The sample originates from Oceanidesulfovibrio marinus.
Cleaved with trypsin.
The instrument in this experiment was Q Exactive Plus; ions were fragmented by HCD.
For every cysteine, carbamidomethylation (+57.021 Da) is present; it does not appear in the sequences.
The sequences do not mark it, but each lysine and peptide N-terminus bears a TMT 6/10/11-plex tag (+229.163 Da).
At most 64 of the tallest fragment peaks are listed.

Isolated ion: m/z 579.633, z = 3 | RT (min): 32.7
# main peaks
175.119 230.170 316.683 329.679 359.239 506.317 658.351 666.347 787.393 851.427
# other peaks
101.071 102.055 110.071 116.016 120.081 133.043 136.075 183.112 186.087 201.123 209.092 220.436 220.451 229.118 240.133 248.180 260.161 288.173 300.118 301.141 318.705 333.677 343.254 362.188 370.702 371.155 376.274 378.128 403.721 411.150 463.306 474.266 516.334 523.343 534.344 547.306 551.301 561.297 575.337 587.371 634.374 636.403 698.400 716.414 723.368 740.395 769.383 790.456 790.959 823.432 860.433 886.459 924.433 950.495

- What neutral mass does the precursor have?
  1735.877 Da; that is (m/z − 1.00728) times 3.

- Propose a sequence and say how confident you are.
  LYCGQVEPSDALR (prob. 0.99)

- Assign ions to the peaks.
  y1 at 175.119 | y3 at 359.239 | y4 at 474.266 | y5 at 561.297 | y6 at 658.351 | y6^2+ at 329.679 | y7 at 787.393 | y8 at 886.459 | b1 at 343.254 | b2 at 506.317 | b3 at 666.347 | b4 at 723.368 | b5 at 851.427 | b6 at 950.495 | y7-H2O at 769.383 | a5 at 823.432 | internal GQ at 186.087 | internal VE-CO at 201.123 | internal VE at 229.118 | internal PSD at 300.118 | internal PSDA at 371.155 | immonium Q at 101.071 | immonium E at 102.055 | immonium C(cam) at 133.043 | immonium Y at 136.075 | cleaved tag at 230.170

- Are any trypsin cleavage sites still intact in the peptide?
  No missed cleavages.

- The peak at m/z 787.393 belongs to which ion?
  m/z 787.393 = y7; the last 7 residues (EPSDALR), charge 1+.

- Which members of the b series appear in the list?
  b1, b2, b3, b4, b5 and b6.

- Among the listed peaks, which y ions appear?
  y1, y3, y4, y5, y6, y7 and y8.